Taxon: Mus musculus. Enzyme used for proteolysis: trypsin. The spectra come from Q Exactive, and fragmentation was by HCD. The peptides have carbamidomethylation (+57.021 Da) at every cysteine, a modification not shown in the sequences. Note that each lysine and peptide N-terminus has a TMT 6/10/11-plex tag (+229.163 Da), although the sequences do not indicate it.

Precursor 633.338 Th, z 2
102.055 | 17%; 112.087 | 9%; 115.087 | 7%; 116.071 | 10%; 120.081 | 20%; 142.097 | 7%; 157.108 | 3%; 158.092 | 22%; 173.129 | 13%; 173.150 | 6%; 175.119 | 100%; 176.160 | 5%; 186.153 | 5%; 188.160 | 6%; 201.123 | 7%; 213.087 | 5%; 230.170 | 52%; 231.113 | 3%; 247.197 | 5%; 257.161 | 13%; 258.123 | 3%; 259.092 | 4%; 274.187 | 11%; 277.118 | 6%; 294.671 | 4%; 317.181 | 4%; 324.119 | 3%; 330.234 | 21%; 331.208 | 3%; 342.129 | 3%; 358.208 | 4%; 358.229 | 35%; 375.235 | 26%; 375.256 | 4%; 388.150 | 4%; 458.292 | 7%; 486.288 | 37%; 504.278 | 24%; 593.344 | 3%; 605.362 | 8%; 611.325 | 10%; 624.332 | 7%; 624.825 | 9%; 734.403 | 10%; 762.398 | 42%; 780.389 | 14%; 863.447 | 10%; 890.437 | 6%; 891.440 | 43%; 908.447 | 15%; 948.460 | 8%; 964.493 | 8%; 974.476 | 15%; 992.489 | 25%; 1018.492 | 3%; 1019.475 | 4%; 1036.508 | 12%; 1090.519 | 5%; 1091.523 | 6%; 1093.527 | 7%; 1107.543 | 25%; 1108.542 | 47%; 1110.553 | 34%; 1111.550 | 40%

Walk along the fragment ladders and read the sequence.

In neutral form, the 2+ precursor at m/z 633.338 has a mass of 1264.661 Da.

y series | from C-terminus | start H2O + H+ (19.018):
y1 175.119: +156.101 = R
y2 274.187: +99.068 = V
y3 375.235: +101.048 = T
y4 504.278: +129.043 = E
y6 780.389: +276.111 = a gap that fits E + F (order open)
y7 908.447: +128.058 = Q
Subtract the last y ion from the whole peptide (MH+): 357.22 = Q with the terminal +229.16

b-ion ladder, read starting at the N-terminus, from a single proton (1.007):
b1 358.229: +357.222 = Q with the terminal +229.16
b2 486.288: +128.059 = Q
b4 762.398: +276.110 = a gap that fits E + F (order open)
b5 891.440: +129.042 = E
b6 992.489: +101.049 = T
MH+ - H2O - last b ion: 255.17 = a gap that fits R + V (order open)

So far the sequence reads QQ<276.110>ETVR, with masses in place of the unread parts.

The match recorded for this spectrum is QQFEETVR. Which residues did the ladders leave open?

FE accounts for the 276.110 gap (calc. 276.111).
The peptide's calculated mass is 1264.661 Da.

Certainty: 99%
Annotation: 175.119 is y1, 274.187 is y2, 375.235 is y3, 504.278 is y4, 780.389 is y6, 908.447 is y7, 358.229 is b1, 486.288 is b2, 762.398 is b4, 891.440 is b5, 992.489 is b6, 157.108 is y1-H2O, 158.092 is y1-NH3, 257.161 is y2-NH3, 358.208 is y3-NH3, 890.437 is y7-H2O, 974.476 is b6-H2O, 330.234 is a1, 458.292 is a2, 605.362 is a3, 734.403 is a4, 863.447 is a5, 964.493 is a6, 624.332 is prec-H2O++, 624.825 is prec-NH3++, 173.129 is TV-CO internal, 201.123 is TV internal, 259.092 is EE internal, 277.118 is FE internal, 102.055 is immonium E, 112.087 is immonium R-NH3, 120.081 is immonium F, 230.170 is intact tag